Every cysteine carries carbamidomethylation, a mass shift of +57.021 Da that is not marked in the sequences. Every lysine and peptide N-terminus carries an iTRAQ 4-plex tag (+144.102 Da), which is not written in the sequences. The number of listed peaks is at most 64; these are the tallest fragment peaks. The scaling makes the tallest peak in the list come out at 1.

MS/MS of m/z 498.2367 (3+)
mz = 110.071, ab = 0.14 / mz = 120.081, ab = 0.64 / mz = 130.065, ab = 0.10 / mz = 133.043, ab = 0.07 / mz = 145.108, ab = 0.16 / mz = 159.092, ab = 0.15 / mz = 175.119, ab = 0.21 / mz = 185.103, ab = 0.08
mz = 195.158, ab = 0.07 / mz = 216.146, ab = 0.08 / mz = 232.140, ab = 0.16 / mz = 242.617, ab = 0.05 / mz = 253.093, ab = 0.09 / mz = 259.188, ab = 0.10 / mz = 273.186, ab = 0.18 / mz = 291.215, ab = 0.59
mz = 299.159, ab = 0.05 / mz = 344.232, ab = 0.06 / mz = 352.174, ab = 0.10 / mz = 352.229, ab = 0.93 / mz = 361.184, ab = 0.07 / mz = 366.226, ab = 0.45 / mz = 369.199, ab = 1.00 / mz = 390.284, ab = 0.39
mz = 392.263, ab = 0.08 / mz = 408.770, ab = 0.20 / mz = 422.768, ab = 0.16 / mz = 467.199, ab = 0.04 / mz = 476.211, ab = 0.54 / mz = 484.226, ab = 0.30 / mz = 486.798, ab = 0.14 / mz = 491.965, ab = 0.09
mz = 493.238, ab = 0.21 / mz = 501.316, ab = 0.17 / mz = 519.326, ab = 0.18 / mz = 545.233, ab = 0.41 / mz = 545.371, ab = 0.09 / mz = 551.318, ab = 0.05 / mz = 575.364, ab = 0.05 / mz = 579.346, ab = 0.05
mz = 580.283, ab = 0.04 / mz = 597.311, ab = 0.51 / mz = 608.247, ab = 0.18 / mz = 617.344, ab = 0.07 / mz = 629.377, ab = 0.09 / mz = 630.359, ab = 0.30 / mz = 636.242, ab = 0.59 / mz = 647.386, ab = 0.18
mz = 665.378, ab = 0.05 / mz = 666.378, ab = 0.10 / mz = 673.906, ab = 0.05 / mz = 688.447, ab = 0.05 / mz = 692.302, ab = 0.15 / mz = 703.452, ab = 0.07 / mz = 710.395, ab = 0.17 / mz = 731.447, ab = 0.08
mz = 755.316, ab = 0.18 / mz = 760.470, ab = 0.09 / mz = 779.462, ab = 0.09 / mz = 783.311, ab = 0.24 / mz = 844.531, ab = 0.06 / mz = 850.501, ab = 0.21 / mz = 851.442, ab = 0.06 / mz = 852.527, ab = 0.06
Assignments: 110.071 is imm. H | 120.081 is imm. F | 133.043 is imm. C(cam) | 145.108 is cleaved tag | 175.119 is y1+ | 185.103 is y3++ | 232.140 is b1+ | 242.617 is y4++ | 253.093 is int(DH) | 299.159 is y5++ | 352.174 is y3-NH3+ | 361.184 is b2+ | 369.199 is y3+ | 467.199 is y4-NH3+ | 476.211 is b3+ | 484.226 is y4+ | 580.283 is y5-NH3+ | 597.311 is y5+ | 608.247 is a4+ | 636.242 is b4+ | 710.395 is y6+ | 755.316 is a5+ | 783.311 is b5+
Possible peptides: {"SEDCFILDHGR": 0.99}
Modifications: only the fixed ones
Theoretical neutral mass: 1491.6898 Da
Protein: Gelsolin (Gsn, P13020)
Protein positions: 326-336
Protein's organism: Mus musculus

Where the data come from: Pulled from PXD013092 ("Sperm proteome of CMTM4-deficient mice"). The sample analysed here came from Mus musculus. Conditions of this sample: material: sperm; itraq mix: Cmtm4 knockout and wild type. Enzyme: trypsin. Data were collected on Q Exactive.